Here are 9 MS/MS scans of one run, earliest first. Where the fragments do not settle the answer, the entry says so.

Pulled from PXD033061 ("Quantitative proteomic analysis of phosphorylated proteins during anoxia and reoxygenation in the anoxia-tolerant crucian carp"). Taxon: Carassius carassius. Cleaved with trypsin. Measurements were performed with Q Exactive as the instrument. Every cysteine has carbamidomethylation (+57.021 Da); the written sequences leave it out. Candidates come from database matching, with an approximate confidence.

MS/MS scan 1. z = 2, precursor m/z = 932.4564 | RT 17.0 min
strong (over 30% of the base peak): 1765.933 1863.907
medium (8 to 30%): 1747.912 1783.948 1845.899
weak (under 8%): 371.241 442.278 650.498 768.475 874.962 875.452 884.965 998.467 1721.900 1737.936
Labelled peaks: y3 at 371.241, y4 at 442.278, y7 at 768.475, y16(2+) at 875.452, b11-H3PO4 at 998.467, prec at 1863.907
Assignment: GGTPSASTRNS[Phospho]PTKAPVR [low, 40%] / GGT[Phospho]PSASTRNSPTKAPVR [very low, 5%] / GGTPS[Phospho]ASTRNSPTKAPVR [very low, 5%] / GGTPSAS[Phospho]TRNSPTKAPVR [very low, 5%] / something else [low, 45%]
The doubt is over which residue is modified.

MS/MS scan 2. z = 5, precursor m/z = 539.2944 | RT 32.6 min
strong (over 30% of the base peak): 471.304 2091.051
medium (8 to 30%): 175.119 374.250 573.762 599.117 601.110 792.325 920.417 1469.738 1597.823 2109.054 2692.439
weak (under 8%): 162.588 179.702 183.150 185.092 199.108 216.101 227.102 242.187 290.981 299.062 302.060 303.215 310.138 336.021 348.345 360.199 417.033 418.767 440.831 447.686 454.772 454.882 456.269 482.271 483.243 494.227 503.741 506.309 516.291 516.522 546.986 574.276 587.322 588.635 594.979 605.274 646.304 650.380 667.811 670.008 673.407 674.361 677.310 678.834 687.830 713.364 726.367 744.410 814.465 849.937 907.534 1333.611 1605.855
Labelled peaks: y1 at 175.119, internal-PS at 185.092, internal-PE-CO at 199.108, internal-PE at 227.102, internal-LK at 242.187, y2 at 303.215, y3 at 374.250, y8(2+) at 456.269, y4 at 471.304, b9(2+) at 573.762, b17(3+) at 670.008, b5 at 677.310, b11(2+) at 678.834, b12-H2O(2+) at 726.367, b6 at 792.325, y7 at 814.465, b7 at 920.417, b12 at 1469.738, b13 at 1597.823, b18-H2O at 2091.051, b18 at 2109.054, prec at 2692.439
Assignment: NRENYDKPEPLLKPSPETIPAKR [high, 99%]

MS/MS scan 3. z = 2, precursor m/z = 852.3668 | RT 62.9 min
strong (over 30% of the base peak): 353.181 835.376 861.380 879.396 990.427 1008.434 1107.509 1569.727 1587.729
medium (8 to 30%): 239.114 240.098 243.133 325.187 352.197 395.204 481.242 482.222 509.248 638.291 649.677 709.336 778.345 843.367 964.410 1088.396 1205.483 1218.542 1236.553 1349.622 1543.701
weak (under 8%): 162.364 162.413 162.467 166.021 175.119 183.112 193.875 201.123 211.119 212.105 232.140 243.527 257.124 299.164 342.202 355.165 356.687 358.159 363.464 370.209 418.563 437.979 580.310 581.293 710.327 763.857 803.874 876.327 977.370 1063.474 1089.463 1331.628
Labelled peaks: y1 at 175.119, y2 at 232.140, b2-H2O at 239.114, b2-NH3 at 240.098, internal-LE at 243.133, b2 at 257.124, internal-LEV at 342.202, b3-H2O at 352.197, b3-NH3 at 353.181, internal-EVE at 358.159, b3 at 370.209, y3 at 395.204, b4-H2O at 481.242, b4-NH3 at 482.222, y4 at 509.248, b5-H2O at 580.310, b5-NH3 at 581.293, y5 at 638.291, y6 at 709.336, y7-H3PO4 at 778.345, prec-H2O(2+) at 843.367, y7 at 876.327, y8-H3PO4 at 879.396, y8 at 977.370, y9-H3PO4 at 1008.434, y9-H2O at 1088.396, y10-H3PO4 at 1107.509, y10 at 1205.483, y11-H3PO4 at 1236.553, y12-H3PO4 at 1349.622
Assignment: QQLEVETS[Phospho]AENYGR [high, 99%]

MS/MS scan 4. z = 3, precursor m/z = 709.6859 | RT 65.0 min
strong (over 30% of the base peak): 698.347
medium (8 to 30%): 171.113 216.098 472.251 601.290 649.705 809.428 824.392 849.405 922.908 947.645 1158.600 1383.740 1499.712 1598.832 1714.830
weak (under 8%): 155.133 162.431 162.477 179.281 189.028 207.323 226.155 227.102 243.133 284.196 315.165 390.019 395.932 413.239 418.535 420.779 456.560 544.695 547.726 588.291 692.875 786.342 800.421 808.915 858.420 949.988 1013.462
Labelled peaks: b2 at 171.113, b3 at 284.196, b4 at 413.239, y15-H3PO4(2+) at 808.915, y7 at 824.392, y13 at 1499.712
Assignment: LGLETNPFTDSKSPTS[Phospho]PKK [low, 40%] / LGLETNPFTDSKS[Phospho]PTSPKK [low, 40%] / LGLETNPFTDSKSPT[Phospho]SPKK [very low, 10%]
The doubt is over which residue is modified.

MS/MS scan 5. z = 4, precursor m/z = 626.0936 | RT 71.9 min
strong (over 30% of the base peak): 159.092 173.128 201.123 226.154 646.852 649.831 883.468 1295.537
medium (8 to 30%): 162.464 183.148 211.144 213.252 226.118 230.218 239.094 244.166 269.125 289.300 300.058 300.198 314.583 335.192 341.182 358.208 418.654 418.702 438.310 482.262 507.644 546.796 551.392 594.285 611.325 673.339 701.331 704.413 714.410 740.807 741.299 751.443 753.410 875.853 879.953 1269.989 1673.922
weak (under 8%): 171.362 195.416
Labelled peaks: b4-NH3(2+) at 211.144, b2 at 226.154, y2 at 244.166, y5(2+) at 300.198, y3-NH3 at 341.182, y3 at 358.208, b4 at 438.310, b10-H2O(2+) at 546.796, b5 at 551.392, y10(2+) at 611.325, y11(2+) at 646.852, y6 at 714.410, y13(2+) at 753.410, b8 at 883.468
Assignment: KPLVLCGDLNVAHQEIDLKNPK [high, 99%]

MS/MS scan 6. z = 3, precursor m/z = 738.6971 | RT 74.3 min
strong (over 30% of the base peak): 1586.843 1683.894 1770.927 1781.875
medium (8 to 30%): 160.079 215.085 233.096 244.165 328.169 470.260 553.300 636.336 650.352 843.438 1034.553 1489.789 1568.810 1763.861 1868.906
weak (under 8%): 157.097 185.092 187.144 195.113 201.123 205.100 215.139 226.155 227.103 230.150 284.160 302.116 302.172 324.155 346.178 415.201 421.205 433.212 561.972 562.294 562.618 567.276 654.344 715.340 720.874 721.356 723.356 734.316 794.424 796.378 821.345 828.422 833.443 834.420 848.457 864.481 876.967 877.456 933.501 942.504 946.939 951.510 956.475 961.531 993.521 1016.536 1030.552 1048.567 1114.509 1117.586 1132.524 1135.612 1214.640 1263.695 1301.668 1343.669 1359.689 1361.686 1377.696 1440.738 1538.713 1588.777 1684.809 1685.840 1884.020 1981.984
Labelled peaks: internal-SP-CO at 157.097, internal-SP at 185.092, internal-TI-CO at 187.144, internal-PP at 195.113, internal-IS at 201.123, a2 at 205.100, b2-H2O at 215.085, internal-TI at 215.139, y2-H2O at 226.155, internal-PE at 227.103, internal-TK at 230.150, b2 at 233.096, y2 at 244.165, internal-TIS-H2O at 284.160, internal-TIS at 302.172, internal-PPE at 324.155, b3-H2O at 328.169, b3 at 346.178, b4-H2O at 415.201, internal-PPPE at 421.205, b4 at 433.212, y4 at 470.260, internal-PPETK at 553.300, y6-H2O at 636.336, internal-PPPETK at 650.352, y6 at 654.344, y7 at 821.345, y18-H3PO4(2+) at 942.504, y10-H3PO4 at 1034.553, y10-H2O at 1114.509, y10 at 1132.524, y12-H3PO4 at 1263.695, y12-H2O at 1343.669, y14-H3PO4 at 1489.789, y15-H3PO4 at 1586.843, y16-H3PO4 at 1683.894, y15 at 1684.809, y16-H2O at 1763.861, y17-H3PO4 at 1770.927, y16 at 1781.875, y17 at 1868.906, y18-H3PO4 at 1884.020, y18 at 1981.984
Assignment: MTISPPPETKPTLS[Phospho]PSPEPK [fairly high, 90%] / MTISPPPETKPTLSPS[Phospho]PEPK [very low, 10%]
The doubt is over which residue is modified.

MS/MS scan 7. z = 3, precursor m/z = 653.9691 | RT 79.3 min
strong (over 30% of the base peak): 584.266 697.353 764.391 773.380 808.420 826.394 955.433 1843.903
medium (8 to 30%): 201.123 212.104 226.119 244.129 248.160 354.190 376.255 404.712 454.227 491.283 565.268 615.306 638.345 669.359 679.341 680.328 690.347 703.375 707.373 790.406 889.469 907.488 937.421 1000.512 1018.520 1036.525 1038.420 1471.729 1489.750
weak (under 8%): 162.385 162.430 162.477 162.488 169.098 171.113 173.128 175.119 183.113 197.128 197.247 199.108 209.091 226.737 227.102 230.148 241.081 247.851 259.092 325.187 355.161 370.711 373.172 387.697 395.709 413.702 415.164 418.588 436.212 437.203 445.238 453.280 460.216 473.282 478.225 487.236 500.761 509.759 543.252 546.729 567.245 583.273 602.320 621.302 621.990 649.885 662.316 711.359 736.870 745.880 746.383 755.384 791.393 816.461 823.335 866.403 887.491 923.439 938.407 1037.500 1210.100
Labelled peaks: internal-VT-CO at 173.128, internal-VT-H2O at 183.113, internal-VT at 201.123, internal-PN at 212.104, b4-NH3(2+) at 227.102, y2-H2O at 230.148, internal-EE-H2O at 241.081, internal-DK at 244.129, y2 at 248.160, internal-EE at 259.092, internal-PNL at 325.187, y6-H3PO4(2+) at 354.190, b3-H2O at 355.161, b3 at 373.172, y3 at 376.255, y7-H3PO4(2+) at 404.712, b7(2+) at 413.702, internal-KPNL at 453.280, internal-PNLE at 454.227, b8(2+) at 478.225, y4 at 491.283, b5-NH3 at 567.245, internal-PNLEE at 583.273, b5 at 584.266, prec-H3PO4(3+) at 621.302, y5 at 638.345, a6 at 669.359, b6-H2O at 679.341, b6-NH3 at 680.328, b6 at 697.353, y6-H3PO4 at 707.373, y7-H3PO4 at 808.420, b7 at 826.394, y8-H3PO4 at 907.488, b8-H2O at 937.421, b8-NH3 at 938.407, b8 at 955.433, y9-H3PO4 at 1036.525, y13-H3PO4 at 1489.750
Assignment: [Acetyl]-SDKPNLEEVTS[Phospho]FDKTK [high, 99%]

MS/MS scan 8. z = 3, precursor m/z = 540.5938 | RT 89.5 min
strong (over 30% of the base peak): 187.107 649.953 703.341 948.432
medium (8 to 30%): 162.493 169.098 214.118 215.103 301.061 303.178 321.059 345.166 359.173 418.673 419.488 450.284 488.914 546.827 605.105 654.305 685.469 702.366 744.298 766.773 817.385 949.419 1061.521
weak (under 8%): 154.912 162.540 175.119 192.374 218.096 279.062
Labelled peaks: a2 at 187.107, internal-VN at 214.118, b2 at 215.103, internal-NML at 359.173, y3 at 450.284, y5 at 702.366, y11(2+) at 703.341, y6 at 817.385, y7 at 948.432, y8 at 1061.521
Assignment: DVVNMLMDHDRFK [high, 99%]

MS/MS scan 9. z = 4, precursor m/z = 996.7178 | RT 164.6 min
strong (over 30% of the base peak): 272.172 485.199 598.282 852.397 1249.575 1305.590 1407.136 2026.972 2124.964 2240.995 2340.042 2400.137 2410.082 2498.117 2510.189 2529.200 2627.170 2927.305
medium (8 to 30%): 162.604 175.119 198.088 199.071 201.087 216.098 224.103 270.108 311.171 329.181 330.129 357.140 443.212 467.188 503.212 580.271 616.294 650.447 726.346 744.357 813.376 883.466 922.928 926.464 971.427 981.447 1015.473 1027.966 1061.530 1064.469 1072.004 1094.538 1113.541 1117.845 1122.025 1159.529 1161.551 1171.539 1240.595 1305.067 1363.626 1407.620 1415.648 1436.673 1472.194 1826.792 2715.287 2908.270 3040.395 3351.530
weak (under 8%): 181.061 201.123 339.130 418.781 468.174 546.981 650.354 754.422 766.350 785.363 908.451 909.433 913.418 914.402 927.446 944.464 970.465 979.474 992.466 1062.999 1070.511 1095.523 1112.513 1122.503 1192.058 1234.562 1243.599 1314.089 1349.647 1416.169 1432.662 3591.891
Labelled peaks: y1 at 175.119, internal-SQ-H2O at 198.088, b2-H2O at 199.071, internal-SL at 201.123, internal-SQ at 216.098, b3-H2O at 270.108, y2 at 272.172, y6-H3PO4(2+) at 329.181, b4-H2O at 357.140, b5-H2O at 485.199, b5 at 503.212, y10(2+) at 580.271, b6-H2O at 598.282, b6 at 616.294, b7-H2O at 726.346, b7 at 744.357, y7-H3PO4 at 754.422, y14(2+) at 785.363, b8-H2O at 813.376, y7 at 852.397, b9-H2O at 926.464, b9-NH3 at 927.446, b9 at 944.464, y17(2+) at 971.427, prec-NH3(4+) at 992.466, y8 at 1015.473, y18(2+) at 1027.966, y10-H3PO4 at 1061.530, y20-H3PO4(2+) at 1072.004, y10 at 1159.529, b12-H2O at 1240.595, y23(2+) at 1249.575, y24-H2O(2+) at 1305.067, y24-NH3(2+) at 1305.590, y24(2+) at 1314.089, b26(2+) at 1363.626, y26(2+) at 1407.136, y13-NH3 at 1415.648, y13 at 1432.662, y16 at 1826.792, y20 at 2240.995, y21 at 2340.042, y23-H3PO4 at 2400.137, y23 at 2498.117, y24-H3PO4 at 2529.200, y24 at 2627.170, y26-H3PO4 at 2715.287, y27 at 2927.305, y28 at 3040.395, y31-NH3 at 3351.530
Assignment: ESASQIQSLLNSVESAVDAIDEQHSSVGSYPSKTS[Phospho]PR [low, 55%] / ESASQIQSLLNSVESAVDAIDEQHSSVGSYPS[Phospho]KTSPR [very low, 15%] / ESASQIQSLLNSVESAVDAIDEQHSSVGSY[Phospho]PSKTSPR [very low, 15%] / ESASQIQSLLNSVESAVDAIDEQHSSVGSYPSKT[Phospho]SPR [very low, 5%]
The doubt is over which residue is modified.